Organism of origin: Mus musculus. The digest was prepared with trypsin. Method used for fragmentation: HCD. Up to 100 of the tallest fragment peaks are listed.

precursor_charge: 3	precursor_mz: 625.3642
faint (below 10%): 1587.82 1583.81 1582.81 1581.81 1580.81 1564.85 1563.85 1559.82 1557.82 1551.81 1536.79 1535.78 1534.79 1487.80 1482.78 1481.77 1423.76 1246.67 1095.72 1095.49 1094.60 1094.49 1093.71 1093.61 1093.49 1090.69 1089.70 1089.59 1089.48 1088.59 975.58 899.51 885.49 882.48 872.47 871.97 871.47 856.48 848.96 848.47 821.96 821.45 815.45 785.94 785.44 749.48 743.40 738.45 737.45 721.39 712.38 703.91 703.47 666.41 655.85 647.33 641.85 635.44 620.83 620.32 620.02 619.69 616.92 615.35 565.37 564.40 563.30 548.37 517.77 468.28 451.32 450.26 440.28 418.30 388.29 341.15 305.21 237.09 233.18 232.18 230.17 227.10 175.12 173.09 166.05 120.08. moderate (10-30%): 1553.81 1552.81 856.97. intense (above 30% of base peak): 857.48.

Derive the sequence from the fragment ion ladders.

Since the precursor at m/z 625.3642 has charge 3+, its neutral mass is 1873.071 Da.

y series from the C-terminal end, starting value H2O + H+ (19.018):
y1 451.32: +432.30 = K(+304.21)
y2 564.40: +113.08 = L/I
y3 635.44: +71.04 = A
y4 749.48: +114.04 = N
y6 975.58: +226.10 = a gap that could be E + P
Gap from the last y ion to MH+: 898.50 = a gap (residues unknown)

The b-ion series, read from the N-terminus, with a start of 1.007 (one proton):
b1 468.28: +467.27 = Y with the terminal +304.21
b2 615.35: +147.07 = F
b3 743.40: +128.05 = Q
b4 899.51: +156.11 = R
b? 1423.76: +524.25 = a gap (residues unknown)
From: last b ion; to: whole peptide (MH+ - H2O); difference: 432.31 = K(+304.21)

Sequence with mass gaps: (+304.21)-YFQR{226.10}NALK(+304.21). L is written for L/I.

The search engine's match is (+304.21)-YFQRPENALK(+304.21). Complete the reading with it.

Gap 226.10 -> PE (226.095)
The peptide's calculated mass is 1873.071 Da.

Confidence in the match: very strong
Assignments: F immonium (120.08); tag ion (305.21); a1 (440.28); b4^2+ (450.26); y1 (451.32); b1 (468.28); b6^2+ (563.30); y2 (564.40); b2 (615.35); precursor-NH3^3+ (619.69); precursor-NH3^3+ M+1 (620.02); b7^2+ (620.32); y3 (635.44); b8-NH3^2+ (647.33); b8^2+ (655.85); y9^2+ (703.91); b9^2+ (712.38); b3 (743.40); y4 (749.48); b4-NH3 (882.48); b4 (899.51); y6 (975.58); b9 (1423.76)